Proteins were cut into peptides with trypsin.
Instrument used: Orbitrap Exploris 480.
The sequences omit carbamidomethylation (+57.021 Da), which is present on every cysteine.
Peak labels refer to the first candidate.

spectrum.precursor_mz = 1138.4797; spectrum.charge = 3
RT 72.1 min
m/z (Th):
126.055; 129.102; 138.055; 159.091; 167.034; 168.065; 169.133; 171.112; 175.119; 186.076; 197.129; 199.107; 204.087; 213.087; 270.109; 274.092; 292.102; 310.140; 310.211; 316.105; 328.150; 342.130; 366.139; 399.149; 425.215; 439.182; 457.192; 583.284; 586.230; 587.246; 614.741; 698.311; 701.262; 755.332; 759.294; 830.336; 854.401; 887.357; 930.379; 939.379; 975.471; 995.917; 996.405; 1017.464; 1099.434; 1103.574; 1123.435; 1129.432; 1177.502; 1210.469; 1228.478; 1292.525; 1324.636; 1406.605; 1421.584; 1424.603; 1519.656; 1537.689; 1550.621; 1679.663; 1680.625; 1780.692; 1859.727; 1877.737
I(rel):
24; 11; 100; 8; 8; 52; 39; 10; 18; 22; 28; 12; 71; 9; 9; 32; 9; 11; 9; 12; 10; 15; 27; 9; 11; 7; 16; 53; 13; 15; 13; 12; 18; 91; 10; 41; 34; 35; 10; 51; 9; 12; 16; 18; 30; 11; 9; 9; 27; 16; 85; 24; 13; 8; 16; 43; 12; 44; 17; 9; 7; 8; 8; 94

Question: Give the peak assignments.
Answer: 175.12 y1 +R, 425.22 y3 +SY, 583.28 y5 +GT, 698.31 y6 +D, 755.33 y7 +G, 854.40 y8 +V, 1017.46 y9 +Y, 1177.50 y10 +C, 1292.53 y11 +D, 1421.58 y12 +E, 1550.62 y13 +E, 1679.66 y14 +E, 1780.69 y15 +T, 1877.74 y16 +P, 939.38 y16²⁺, 995.92 y17²⁺ +I, 197.13 b2 +VP, 587.25 b5 +TCE, 1859.73 y16-H2O, 930.38 y16-H2O²⁺, 1210.47 b12-NH3, 1406.61 b14-NH3, 1519.66 b15-NH3, 169.13 a2, 171.11 PT-CO internal, 199.11 PT internal, 213.09 PD internal, 270.11 GPD internal, 310.14 PTE-H2O internal, 310.21 PVI internal, 328.15 PTE internal, 342.13 PDE internal, 399.15 GPDE internal, 439.18 PDEP internal, 457.19 PTEE internal, 701.26 PTEEED internal

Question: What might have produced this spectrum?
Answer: VPTCENGAGPDEPVIPTEEEDCYVGDGTSYR 99%

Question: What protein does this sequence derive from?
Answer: Plasminogen (plg, A0A8C4EN30), residues 339 to 369.